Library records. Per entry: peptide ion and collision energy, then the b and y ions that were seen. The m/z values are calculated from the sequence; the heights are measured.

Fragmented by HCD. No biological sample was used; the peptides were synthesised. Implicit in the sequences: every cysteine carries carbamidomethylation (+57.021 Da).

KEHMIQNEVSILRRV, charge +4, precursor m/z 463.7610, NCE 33
118.086 17 y1
198.106 3 b3^2
258.145 4 b2
263.626 6 b4^2
272.190 2 y4^2
274.187 4 y2
320.168 10 b5^2
328.732 2 y5^2
372.248 45 y6^2
384.197 6 b6^2
395.204 34 b3
405.239 1 y10^3
421.782 51 y7^2
442.933 1 y11^3
486.303 38 y8^2
505.740 2 b8^2
526.244 33 b4
526.952 2 b13^3
532.300 4 y13^3
543.325 100 y9^2
575.314 2 y14^3
578.986 1 b14^3
607.354 70 y10^2
639.328 7 b5
663.896 14 y11^2
729.417 5 y12^2
743.489 1 y6
767.387 1 b6

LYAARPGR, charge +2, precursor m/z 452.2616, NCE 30
175.119 100 y1
277.155 46 b2
314.188 13 y6^2
329.193 56 y3
395.720 45 y7^2
575.330 35 b5
627.369 42 y6
729.404 24 b7
790.432 22 y7

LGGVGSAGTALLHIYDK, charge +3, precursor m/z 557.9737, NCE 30
147.113 23 y1
171.113 44 b2
228.134 60 b3
262.140 16 y2
327.203 9 b4
338.177 5 y5^2
425.203 31 y3
451.261 3 y7^2
486.779 5 y8^2
537.303 9 y9^2
538.287 19 y4
565.814 21 y10^2
601.332 24 y11^2
644.848 18 y12^2
673.359 100 y13^2
675.346 34 y5
722.893 9 y14^2
751.404 24 y15^2
771.400 10 b10
779.915 41 y16^2
788.430 24 y6
901.514 19 y7
972.551 23 y8
1073.599 9 y9
1130.620 25 y10
1134.627 3 b13
1201.658 8 y11
1345.711 6 y13

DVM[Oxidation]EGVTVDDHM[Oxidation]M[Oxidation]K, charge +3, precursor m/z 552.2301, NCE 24
147.113 2 y1
215.103 29 b2
289.625 2 y4^2
294.148 1 y2
347.138 5 y5^2
362.138 17 b3
404.652 5 y6^2
454.186 5 y7^2
491.181 4 b4
504.710 14 y8^2
548.202 2 b5
554.244 6 y9^2
578.242 4 y4
582.755 35 y10^2
647.271 53 b6
647.276 53 y11^2
693.269 4 y5
720.794 100 y12^2
748.318 2 b7
808.296 13 y6
847.387 1 b8
907.365 3 y7
1008.412 8 y8
1164.502 1 y10

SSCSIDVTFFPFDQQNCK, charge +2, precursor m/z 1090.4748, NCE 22
307.143 3 y2
421.186 3 y3
535.218 4 b5
650.245 10 b6
677.304 8 y5
749.313 17 b7
792.331 8 y6
850.361 3 b8
923.427 3 y15^2
997.430 11 b9
1003.443 3 y16^2
1036.452 100 y8
1144.498 26 b10
1183.520 58 y9
1330.589 33 y10
1431.636 50 y11
1530.705 9 y12
1645.732 21 y13

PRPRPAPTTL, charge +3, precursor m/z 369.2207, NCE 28
132.102 95 y1
233.150 16 y2
254.161 24 b2
338.206 72 b6^2
378.224 3 y7^2
386.732 10 b7^2
437.256 88 b8^2
487.780 100 b9^2
507.315 3 b4
675.405 4 b6